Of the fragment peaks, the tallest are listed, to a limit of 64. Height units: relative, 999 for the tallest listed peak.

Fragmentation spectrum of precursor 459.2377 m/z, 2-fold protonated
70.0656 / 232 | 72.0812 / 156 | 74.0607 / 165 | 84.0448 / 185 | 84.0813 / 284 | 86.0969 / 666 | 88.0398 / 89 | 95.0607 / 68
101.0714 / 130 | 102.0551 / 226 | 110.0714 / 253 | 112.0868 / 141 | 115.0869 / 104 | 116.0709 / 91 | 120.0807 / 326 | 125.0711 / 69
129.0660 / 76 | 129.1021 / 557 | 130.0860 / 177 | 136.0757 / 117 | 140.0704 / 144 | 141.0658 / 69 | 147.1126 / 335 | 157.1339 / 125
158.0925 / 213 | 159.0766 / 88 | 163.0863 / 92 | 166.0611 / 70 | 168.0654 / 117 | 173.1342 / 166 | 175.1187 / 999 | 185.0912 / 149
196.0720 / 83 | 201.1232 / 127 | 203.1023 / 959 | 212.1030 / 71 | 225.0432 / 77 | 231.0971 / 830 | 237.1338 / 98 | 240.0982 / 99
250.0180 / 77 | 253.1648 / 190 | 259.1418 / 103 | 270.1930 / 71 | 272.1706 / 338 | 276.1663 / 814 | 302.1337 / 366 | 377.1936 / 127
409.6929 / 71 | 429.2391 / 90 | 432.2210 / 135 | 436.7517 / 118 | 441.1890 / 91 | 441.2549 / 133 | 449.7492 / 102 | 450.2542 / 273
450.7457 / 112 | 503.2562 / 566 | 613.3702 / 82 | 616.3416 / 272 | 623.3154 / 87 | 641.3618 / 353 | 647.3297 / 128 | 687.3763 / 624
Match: TEAIAQER
ID confidence: 99%
Modifications: none
Formula: C37H64N12O15
Calculated monoisotopic mass: 916.4614 Da
Error: -0.6 ppm
Share of listed intensity explained: 45%
Bond coverage: 5 of 7
Source protein: Kinesin-like protein KIF13A (Kif13a, Q9EQW7)
Position in protein: 417-424
Protein's organism: Mus musculus
Stretches of unproven order: T1-E2, Q6-E7
Peak labels: 175.1187 y1+; 203.1023 a2+; 231.0971 b2+; 86.0969 imm(L/I); 687.3763 y6+; 503.2562 y4+; 302.1337 b3+; 616.3416 y5+; 102.0551 imm(E); 158.0925 y1-NH3+; 84.0448 imm(E-H2O); 74.0607 a1+; 112.0868 imm(R-NH3); 432.2210 y3+; 101.0714 imm(Q)

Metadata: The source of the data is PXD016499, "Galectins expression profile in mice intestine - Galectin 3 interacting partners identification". The sample originates from Mus musculus. Conditions of this sample: strain: C57BL/6; material: jejunum enterocytes. Protease: trypsin. Fragment ions were generated by HCD.